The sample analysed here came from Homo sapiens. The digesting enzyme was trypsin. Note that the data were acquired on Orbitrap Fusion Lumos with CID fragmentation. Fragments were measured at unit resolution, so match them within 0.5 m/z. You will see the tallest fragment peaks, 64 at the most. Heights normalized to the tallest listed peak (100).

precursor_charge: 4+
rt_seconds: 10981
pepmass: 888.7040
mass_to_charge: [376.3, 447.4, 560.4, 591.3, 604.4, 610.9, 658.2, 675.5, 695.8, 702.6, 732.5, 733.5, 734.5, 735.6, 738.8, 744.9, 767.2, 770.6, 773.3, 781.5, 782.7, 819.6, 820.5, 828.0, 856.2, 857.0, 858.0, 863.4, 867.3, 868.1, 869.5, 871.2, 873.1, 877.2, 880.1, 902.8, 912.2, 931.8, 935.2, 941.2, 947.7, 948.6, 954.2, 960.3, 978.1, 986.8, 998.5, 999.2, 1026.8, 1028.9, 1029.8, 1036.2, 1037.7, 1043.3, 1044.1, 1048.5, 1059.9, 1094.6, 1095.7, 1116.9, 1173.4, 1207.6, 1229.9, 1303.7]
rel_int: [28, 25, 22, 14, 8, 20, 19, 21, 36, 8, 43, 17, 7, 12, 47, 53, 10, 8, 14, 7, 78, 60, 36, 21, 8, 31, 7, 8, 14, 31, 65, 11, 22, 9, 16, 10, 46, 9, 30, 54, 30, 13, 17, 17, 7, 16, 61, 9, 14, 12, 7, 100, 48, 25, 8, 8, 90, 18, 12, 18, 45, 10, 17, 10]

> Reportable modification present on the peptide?
Yes. Mods: a TMT 6/10/11-plex tag on the N-terminus, oxidation on M20 and a TMT 6/10/11-plex tag on K28.

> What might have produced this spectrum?
[TMT6plex]-EELFQGDAFHQSDTHIFIIM[Oxidation]GASGDLAK[TMT6plex]
Estimated probability: 99%
Runners-up: none in contention

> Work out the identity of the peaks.
b26^3+	1036.2
b27^3+	1059.9
b18^3+	782.7
b20^3+	869.5
b25^3+	998.5
y6	819.6
b23^3+	941.2
b17^3+	744.9
b22^3+	912.2
b18^2+	1173.4
y5	732.5
y6 isotope	820.5
b16^3+	695.8
y8	947.7
y1	376.3
b16^2+	1043.3
y2	447.4
y3	560.4
y4	675.5
b15^3+	658.2
y9	1094.6
b17^2+	1116.9
y5 isotope	733.5
b19^2+	1229.9
b15^2+	986.8
y8 isotope	948.6
y9 isotope	1095.7
y10	1207.6
b10^2+	702.6
b7	1048.5
y10^2+	604.4

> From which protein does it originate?
Glucose-6-phosphate 1-dehydrogenase (G6PD, P11413), residues 18 to 45.

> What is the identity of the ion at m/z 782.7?
Assignment for m/z 782.7: b18^3+, i.e. the first 18 residues (EELFQGDAFHQSDTHIFI), charge 3+.